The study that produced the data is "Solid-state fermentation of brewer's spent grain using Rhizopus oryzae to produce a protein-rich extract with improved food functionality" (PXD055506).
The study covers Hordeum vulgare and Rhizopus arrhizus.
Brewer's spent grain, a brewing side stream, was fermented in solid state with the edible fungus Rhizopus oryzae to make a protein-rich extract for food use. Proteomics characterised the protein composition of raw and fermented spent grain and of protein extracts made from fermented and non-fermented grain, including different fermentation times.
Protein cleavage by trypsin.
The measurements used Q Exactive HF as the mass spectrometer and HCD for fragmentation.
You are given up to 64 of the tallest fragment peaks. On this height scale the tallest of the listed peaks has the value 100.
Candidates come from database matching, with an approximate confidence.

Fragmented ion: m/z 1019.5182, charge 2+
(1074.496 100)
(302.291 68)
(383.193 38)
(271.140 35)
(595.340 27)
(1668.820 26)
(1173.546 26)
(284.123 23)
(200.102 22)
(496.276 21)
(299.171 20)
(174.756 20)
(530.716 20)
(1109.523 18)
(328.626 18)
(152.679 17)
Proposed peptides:
1. AGAVAPADVIVPAGNTGM[Oxidation]EPGK (confidence 60%)
Peak identities:
(1074.496 100) = y11
(302.291 68) = unassigned
(383.193 38) = int(PADV)
(271.140 35) = unassigned
(595.340 27) = int(PADVIV)
(1668.820 26) = y17
(1173.546 26) = y12
(284.123 23) = int(PAD)
(200.102 22) = b3
(496.276 21) = int(PADVI)
(299.171 20) = b4
(174.756 20) = unassigned
(530.716 20) = unassigned
(1109.523 18) = unassigned
(328.626 18) = unassigned
(152.679 17) = unassigned